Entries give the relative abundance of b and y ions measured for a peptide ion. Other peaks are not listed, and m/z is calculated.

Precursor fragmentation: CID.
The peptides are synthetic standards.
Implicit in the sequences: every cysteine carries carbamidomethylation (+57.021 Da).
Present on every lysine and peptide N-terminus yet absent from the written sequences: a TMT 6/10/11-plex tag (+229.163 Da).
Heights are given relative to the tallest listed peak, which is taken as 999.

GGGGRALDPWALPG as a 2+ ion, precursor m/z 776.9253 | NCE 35
457.256 = 450 [b8²⁺] | 543.293 = 10 [y5] | 598.822 = 30 [b10²⁺] | 633.833 = 10 [y13²⁺] | 634.341 = 350 [b11²⁺] |
640.345 = 130 [y6] | 690.883 = 999 [b12²⁺] | 739.409 = 20 [b13²⁺] | 755.372 = 10 [y7] | 798.478 = 10 [b7] |
913.505 = 619 [b8] | 1196.637 = 10 [b10] | 1267.674 = 30 [b11] | 1380.759 = 70 [b12]

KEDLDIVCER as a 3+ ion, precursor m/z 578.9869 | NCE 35
175.119 = 50 [y1] | 294.218 = 20 [b1²⁺] | 304.162 = 10 [y2] | 358.739 = 100 [b2²⁺] | 416.252 = 839 [b3²⁺] |
464.192 = 40 [y3] | 472.794 = 50 [b4²⁺] | 530.308 = 999 [b5²⁺] | 563.261 = 80 [y4] | 586.850 = 210 [b6²⁺] |
587.428 = 20 [b1] | 636.384 = 280 [b7²⁺] | 676.345 = 350 [y5] | 716.471 = 130 [b2] | 780.921 = 280 [b9²⁺] |
791.372 = 430 [y6] | 831.498 = 10 [b3] | 904.456 = 310 [y7] | 1019.483 = 30 [y8] | 1059.609 = 10 [b5] |
1148.525 = 10 [y9] | 1271.761 = 10 [b7]

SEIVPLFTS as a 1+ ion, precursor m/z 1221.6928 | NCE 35
446.245 = 230 [b2] | 559.329 = 380 [b3] | 564.303 = 40 [y5] | 658.397 = 999 [b4] | 663.371 = 20 [y6] |
755.450 = 40 [b5] | 776.455 = 10 [y7] | 868.534 = 200 [b6] | 905.498 = 10 [y8] | 1015.603 = 350 [b7] |
1116.650 = 220 [b8]